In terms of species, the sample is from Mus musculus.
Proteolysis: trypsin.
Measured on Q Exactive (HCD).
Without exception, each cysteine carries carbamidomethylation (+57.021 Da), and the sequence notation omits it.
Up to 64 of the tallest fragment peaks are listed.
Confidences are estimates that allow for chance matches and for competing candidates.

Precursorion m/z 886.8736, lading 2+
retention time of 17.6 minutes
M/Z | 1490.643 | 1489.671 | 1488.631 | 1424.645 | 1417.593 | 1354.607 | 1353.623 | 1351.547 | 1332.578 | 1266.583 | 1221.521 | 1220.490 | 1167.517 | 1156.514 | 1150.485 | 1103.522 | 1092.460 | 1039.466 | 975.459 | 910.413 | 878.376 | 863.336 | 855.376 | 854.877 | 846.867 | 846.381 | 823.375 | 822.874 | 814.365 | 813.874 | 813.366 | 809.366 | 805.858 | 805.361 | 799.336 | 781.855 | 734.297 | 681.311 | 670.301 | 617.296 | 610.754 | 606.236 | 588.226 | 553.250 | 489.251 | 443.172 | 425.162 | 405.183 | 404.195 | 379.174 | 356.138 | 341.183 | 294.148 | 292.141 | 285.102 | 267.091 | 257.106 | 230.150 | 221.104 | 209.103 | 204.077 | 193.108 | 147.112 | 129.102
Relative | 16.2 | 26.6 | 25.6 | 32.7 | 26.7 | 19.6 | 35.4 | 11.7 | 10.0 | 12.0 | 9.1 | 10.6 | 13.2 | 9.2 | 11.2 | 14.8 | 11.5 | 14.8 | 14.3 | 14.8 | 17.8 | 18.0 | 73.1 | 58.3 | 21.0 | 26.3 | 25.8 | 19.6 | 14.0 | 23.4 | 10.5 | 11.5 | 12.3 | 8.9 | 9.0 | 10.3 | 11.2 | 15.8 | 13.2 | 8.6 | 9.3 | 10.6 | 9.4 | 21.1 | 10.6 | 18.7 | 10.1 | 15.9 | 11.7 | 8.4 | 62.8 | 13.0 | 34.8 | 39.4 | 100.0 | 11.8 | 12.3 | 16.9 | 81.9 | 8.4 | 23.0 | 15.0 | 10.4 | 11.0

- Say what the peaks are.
  147.112  y1
294.148  y2
553.250  y4
681.311  y5
809.366  y6
910.413  y7
1039.466  y8
1167.517  y9
1417.593  y11
1488.631  y12
813.366  y13 2+
285.102  b2
356.138  b3
443.172  b4
606.236  b5
734.297  b6
863.336  b7
1092.460  b9
1220.490  b10
610.754  b10 2+
1351.547  b11
129.102  y1-H2O
230.150  y2-CH4SO
404.195  y3-H2O
405.183  y3-NH3
489.251  y4-CH4SO
975.459  y8-CH4SO
1103.522  y9-CH4SO
1150.485  y9-NH3
1266.583  y10-CH4SO
1424.645  y12-CH4SO
221.104  b2-CH4SO
267.091  b2-H2O
292.141  b3-CH4SO
379.174  b4-CH4SO
425.162  b4-H2O
588.226  b5-H2O
670.301  b6-CH4SO
799.336  b7-CH4SO
257.106  a2
854.877  parent-CH4SO 2+
878.376  parent-NH3 2+
209.103  HA internal
855.376  parent-CH4SO 2+ isotope

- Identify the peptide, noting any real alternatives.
  * M[+15.9949]HASYQETQQMQM[+15.9949]K (99%)